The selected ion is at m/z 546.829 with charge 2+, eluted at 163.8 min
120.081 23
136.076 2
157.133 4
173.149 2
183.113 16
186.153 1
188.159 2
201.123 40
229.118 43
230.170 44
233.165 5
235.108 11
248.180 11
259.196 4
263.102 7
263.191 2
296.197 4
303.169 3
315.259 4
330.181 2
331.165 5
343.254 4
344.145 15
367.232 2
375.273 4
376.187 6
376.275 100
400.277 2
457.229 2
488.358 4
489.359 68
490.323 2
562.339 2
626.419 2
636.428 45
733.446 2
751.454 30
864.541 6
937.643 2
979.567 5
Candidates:
* LDLDFLK[TMT6plex] [99%]
PTMs: a TMT 6/10/11-plex tag on K7
Elemental formula: C49[13C]4H86N9[15N]O14
Calculated monoisotopic mass: 1091.6430 Da
Matched intensity: 84%
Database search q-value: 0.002
Order taken from the database: none
Fragment annotation: {"376.28": "y1", "489.36": "y2", "636.43": "y3", "751.45": "y4", "864.54": "y5", "979.57": "y6", "229.12": "b2", "457.23": "b4", "733.45": "y4-H2O", "201.12": "a2", "235.11": "DF-CO internal", "263.10": "DF internal", "344.15": "DLD internal", "376.19": "LDF internal", "120.08": "imm. F", "230.17": "whole tag"}

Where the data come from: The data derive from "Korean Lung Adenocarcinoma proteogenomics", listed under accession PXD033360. The sample was obtained from Homo sapiens. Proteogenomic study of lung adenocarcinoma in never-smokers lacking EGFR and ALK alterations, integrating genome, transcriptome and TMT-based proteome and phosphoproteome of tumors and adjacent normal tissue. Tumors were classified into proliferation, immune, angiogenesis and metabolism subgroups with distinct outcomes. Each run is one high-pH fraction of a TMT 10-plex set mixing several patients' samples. Digestion was done with trypsin. The fragmentation method was HCD, and the measurements were made on Q Exactive.